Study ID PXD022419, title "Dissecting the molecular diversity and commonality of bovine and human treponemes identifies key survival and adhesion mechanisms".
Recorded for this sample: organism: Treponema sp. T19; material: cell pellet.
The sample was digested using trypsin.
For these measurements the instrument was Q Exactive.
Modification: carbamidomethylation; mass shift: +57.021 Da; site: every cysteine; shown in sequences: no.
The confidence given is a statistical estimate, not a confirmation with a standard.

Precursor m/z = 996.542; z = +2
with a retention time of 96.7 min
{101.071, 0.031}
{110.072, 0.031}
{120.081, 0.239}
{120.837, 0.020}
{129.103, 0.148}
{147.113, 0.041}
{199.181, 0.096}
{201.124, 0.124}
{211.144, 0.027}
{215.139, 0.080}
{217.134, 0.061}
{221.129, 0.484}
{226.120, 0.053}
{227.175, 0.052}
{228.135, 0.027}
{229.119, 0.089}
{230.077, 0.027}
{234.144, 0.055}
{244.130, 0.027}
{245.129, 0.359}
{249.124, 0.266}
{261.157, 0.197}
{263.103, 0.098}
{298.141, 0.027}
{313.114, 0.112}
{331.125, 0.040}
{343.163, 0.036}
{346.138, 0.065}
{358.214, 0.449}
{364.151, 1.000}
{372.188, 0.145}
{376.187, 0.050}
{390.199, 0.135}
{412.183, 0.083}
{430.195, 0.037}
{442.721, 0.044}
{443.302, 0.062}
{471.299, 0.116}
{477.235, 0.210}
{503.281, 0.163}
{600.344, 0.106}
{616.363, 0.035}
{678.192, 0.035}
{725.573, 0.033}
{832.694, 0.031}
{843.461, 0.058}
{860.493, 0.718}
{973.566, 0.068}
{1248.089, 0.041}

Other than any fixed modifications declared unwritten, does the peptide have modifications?
None.

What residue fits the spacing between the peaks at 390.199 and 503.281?
The interval measures 113.082 and matches leucine or isoleucine (L/I), residue mass 113.084.

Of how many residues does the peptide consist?
The peptide has 17 residues.

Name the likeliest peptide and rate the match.
TFDLLNDTVIPFLIENK
Conf.: 99%

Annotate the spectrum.
120.081 = imm F, 129.103 = y(1)-18, 147.113 = y(1), 199.181 = internal LL-28, 201.124 = internal TV, 211.144 = internal IP, 217.134 = internal PF-28, 221.129 = a(2), 227.175 = internal LL, 228.135 = internal LN, 229.119 = internal DL, 230.077 = internal ND, 244.130 = y(2)-17, 245.129 = internal PF, 249.124 = b(2), 261.157 = y(2), 263.103 = internal FD, 313.114 = internal NDT-18, 331.125 = internal NDT, 343.163 = internal LND, 346.138 = b(3)-18, 358.214 = internal IPF, 364.151 = b(3), 372.188 = y(3)-18, 376.187 = internal FDL, 390.199 = y(3), 430.195 = internal NDTV, 471.299 = internal IPFL, 477.235 = b(4), 503.281 = y(4), 600.344 = internal PFLIE, 616.363 = y(5), 843.461 = y(7)-17, 860.493 = y(7), 973.566 = y(8)

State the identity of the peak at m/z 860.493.
What appears at m/z 860.493 is y(7), namely the last 7 residues (PFLIENK), charge 1+.

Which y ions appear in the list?
y1, y2, y3, y4, y5, y7 and y8.